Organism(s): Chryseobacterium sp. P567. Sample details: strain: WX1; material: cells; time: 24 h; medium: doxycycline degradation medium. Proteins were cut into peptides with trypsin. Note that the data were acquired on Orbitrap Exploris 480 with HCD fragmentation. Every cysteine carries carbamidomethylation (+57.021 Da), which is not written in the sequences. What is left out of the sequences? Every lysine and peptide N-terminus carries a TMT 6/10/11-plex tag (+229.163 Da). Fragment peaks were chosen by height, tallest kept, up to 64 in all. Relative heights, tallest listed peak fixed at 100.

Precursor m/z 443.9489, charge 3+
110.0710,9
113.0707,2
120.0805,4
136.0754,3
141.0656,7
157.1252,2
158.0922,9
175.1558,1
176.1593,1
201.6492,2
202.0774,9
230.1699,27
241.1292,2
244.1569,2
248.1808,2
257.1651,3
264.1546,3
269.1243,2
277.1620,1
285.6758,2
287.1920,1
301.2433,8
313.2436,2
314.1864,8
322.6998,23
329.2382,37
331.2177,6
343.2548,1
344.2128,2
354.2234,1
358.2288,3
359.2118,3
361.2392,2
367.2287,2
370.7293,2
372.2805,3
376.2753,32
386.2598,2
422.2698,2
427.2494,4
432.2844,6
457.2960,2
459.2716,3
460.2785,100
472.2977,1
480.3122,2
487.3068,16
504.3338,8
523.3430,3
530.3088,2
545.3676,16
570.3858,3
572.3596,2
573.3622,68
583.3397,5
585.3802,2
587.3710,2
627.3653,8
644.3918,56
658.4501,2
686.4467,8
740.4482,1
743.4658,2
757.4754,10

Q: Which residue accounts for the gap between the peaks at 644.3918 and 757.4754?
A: Spacing 113.0836 -> leucine or isoleucine (L/I), residue mass 113.0841.

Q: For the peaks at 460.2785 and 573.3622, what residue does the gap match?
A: Between the peaks lies a gap of 113.0837, matching leucine or isoleucine (L/I), for which the residue mass is 113.0841.

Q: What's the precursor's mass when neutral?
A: First m/z − 1.00728, then × 3: 1328.825 Da.

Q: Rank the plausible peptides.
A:
#1 VMIIGT[-18.0106]QK	90%

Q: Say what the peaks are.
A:
b2	460.28
b3	573.36
y4	644.39
b1	329.24
y1	376.28
whole tag	230.17
y4^2	322.70
y2-NH3	487.31
a3	545.37
y5	757.48
y4-NH3	627.37
a1	301.24
b4	686.45
y2	504.33
y4-NH3^2	314.19
int. GT[-18.0106]	141.07
a2	432.28
y2-NH3^2	244.16
int. GT[-18.0106]-CO	113.07
b5	743.47
int. GT[-18.0106]Q	269.12
y3	587.37
a4	658.45
y3-NH3^2	285.68
y5-NH3^2	370.73
y5-NH3	740.45